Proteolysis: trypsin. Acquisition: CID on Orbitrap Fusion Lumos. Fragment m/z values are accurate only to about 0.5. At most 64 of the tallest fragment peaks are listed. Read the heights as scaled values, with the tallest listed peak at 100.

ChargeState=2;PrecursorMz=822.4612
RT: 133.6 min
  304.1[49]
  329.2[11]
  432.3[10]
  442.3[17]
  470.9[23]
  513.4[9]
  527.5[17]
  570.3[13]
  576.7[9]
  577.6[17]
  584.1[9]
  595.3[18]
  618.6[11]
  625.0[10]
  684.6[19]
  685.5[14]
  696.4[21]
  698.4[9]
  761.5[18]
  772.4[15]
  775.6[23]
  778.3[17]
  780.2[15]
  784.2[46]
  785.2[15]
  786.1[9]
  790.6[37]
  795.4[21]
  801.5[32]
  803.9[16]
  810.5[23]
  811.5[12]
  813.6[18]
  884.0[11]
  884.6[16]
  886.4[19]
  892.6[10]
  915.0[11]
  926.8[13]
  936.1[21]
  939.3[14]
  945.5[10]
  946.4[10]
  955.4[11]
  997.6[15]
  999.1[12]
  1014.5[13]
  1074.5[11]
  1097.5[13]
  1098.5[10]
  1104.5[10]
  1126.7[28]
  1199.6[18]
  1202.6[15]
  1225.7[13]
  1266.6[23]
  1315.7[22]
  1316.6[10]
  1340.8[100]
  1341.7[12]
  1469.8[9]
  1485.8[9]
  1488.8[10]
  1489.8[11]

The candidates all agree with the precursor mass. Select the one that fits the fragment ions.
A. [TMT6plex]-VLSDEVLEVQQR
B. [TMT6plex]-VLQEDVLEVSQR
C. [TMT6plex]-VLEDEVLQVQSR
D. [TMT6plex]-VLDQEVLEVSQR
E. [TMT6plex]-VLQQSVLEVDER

Chosen: E ([TMT6plex]-VLQQSVLEVDER). Matched b and y ions per candidate: 7 for A, 10 for B, 6 for C, 8 for D and 16 for E.

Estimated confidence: 0.99
Peak labels: 304.1 = y2; 329.2 = b1; 442.3 = b2; 570.3 = b3; 698.4 = b4; 813.6 = p-18^2; 884.6 = b6; 997.6 = b7; 1074.5 = y9; 1126.7 = b8; 1202.6 = y10; 1225.7 = b9; 1315.7 = y11; 1316.6 = y11 isotope; 1340.8 = b10; 1341.7 = b10 isotope; 1469.8 = b11